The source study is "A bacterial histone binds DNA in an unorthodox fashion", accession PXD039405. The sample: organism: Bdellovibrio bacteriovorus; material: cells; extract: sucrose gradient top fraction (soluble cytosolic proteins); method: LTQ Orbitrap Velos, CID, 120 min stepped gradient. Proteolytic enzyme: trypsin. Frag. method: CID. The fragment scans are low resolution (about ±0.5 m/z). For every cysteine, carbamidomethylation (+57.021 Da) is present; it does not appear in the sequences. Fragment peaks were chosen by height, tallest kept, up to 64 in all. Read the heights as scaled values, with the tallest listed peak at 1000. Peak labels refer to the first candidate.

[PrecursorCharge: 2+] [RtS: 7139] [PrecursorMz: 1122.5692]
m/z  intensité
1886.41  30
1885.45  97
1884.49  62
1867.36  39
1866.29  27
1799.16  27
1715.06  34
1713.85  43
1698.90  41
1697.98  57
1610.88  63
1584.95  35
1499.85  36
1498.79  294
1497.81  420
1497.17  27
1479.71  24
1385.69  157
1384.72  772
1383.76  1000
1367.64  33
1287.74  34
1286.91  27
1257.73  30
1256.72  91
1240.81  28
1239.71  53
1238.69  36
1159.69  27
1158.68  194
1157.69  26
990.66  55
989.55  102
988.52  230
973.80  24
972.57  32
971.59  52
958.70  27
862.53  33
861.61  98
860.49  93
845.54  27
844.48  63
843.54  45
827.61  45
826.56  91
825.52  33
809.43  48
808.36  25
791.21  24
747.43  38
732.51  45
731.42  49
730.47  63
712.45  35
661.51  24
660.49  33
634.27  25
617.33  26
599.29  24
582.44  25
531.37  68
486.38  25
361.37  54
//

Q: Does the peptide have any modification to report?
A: Negative.

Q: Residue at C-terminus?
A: Arginine (R).

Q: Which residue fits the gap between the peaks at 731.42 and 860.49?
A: They sit 129.07 apart, and that matches glutamate (E) (residue mass 129.04).

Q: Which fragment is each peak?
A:
1383.76  y13+
1497.81  y14+
1498.79  y14+ 13C
988.52  y9+
1158.68  y11+
989.55  y9+ 13C
861.61  b8+
860.49  y8+
1256.72  b12+
531.37  y5+
730.47  b7-NH3+
844.48  b8-NH3+
1610.88  y15+
1697.98  y16+
361.37  y3+
1239.71  b12-NH3+
971.59  y9-NH3+
731.42  y7+
1713.85  b16+
1698.90  y16+ 13C
747.43  b7+
1238.69  b12-H2O+
1584.95  b15+
862.53  b8+ 13C
660.49  y6+
972.57  y9-NH3+ 13C
1257.73  b12+ 13C
1240.81  b12-NH3+ 13C
958.70  b9+
845.54  b8-NH3+ 13C
1159.69  y11+ 13C
1157.69  b11+
617.33  b6-NH3+
634.27  b6+
1479.71  y14-H2O+

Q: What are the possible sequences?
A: LNAFTSLNPQAVQEAEAVDAR
Estimated probability: 99%
Alternative assignments: nothing close